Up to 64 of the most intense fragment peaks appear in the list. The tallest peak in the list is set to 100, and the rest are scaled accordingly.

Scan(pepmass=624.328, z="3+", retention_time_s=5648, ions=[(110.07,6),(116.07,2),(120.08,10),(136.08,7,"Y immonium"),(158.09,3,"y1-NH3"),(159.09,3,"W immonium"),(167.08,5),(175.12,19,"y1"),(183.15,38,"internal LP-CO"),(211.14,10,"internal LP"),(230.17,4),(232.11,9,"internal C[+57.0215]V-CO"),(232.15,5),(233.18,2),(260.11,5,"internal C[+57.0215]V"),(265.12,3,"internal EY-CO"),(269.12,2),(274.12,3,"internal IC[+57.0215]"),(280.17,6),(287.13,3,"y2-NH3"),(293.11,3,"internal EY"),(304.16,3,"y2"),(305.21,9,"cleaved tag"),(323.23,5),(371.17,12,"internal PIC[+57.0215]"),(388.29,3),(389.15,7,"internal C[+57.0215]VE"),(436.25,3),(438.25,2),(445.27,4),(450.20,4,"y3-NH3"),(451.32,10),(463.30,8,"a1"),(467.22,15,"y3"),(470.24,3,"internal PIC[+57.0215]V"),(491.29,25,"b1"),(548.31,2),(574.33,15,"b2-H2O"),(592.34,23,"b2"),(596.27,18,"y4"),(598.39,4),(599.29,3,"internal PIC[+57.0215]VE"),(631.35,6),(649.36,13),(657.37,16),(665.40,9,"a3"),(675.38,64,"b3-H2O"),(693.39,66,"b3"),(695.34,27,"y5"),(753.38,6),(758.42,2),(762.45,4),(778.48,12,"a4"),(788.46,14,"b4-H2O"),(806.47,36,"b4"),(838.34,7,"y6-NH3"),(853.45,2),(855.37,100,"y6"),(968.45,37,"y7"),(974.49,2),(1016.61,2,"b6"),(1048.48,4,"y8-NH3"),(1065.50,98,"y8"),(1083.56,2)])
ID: [+304.2071]-WTTLPIC[+57.0215]VEYER
Certainty: confident
Mods: a TMTpro tag on the N-terminus and carbamidomethylation on C7; Calculated monoisotopic mass: 1869.9620 Da; Explained intensity: 85%; Organism: Rattus norvegicus; Precursor neutral mass: 1869.962 Da; Order taken from the database: none

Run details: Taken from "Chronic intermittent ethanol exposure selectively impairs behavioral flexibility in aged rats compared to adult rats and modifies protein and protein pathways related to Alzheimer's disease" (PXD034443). The biological source of the sample is Rattus norvegicus. Conditions of this sample: material: hippocampus; time: young adult (8 weeks old at start); tmt mix: ethanol gavage and water gavage rats; fraction: 9. Cleaved with trypsin. Mass spectrometer: Q Exactive HF.